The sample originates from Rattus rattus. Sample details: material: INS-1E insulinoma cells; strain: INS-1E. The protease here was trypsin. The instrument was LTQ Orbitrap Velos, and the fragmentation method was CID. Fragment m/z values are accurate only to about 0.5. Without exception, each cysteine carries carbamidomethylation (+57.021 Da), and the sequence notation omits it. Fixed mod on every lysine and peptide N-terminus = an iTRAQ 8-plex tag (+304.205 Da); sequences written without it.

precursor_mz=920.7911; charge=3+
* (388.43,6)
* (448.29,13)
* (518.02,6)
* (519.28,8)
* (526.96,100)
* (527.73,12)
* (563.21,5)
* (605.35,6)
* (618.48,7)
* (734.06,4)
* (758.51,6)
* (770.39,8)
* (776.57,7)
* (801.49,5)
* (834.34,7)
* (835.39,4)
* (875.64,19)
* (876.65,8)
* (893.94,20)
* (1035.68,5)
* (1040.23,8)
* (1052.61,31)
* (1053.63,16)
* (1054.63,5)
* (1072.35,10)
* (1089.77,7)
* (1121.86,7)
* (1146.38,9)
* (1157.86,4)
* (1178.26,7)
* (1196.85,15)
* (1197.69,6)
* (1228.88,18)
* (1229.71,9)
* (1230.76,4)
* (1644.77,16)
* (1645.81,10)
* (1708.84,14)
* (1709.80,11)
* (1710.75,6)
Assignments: y3+ = 448.29; b2+ = 519.28; y8++ = 526.96; y4+ = 563.21; b3+ = 618.48; b5-H2O+ = 758.51; b5+ = 776.57; y6-NH3+ = 801.49; b6+ = 875.64; b6+ 13C = 876.65; y8-NH3+ = 1035.68; y8+ = 1052.61; y8+ 13C = 1053.63; y18++ = 1072.35; y19++ = 1121.86; y20++ = 1178.26; b9+ = 1230.76; b13+ = 1708.84; b13+ 13C = 1709.80
Match: TLVSAVPEESEM(ox)DPHVRDCIR
Probability correct: 90%
Matched intensity: 60%; Protein match: Dedicator of cytokinesis 7 (Dock7, A0A8I6ACL2); Observed mass: 2759.351 Da; Order not shown by the fragments: S4-A5, P7-E9, S10-D13, P14-R17, C19-R21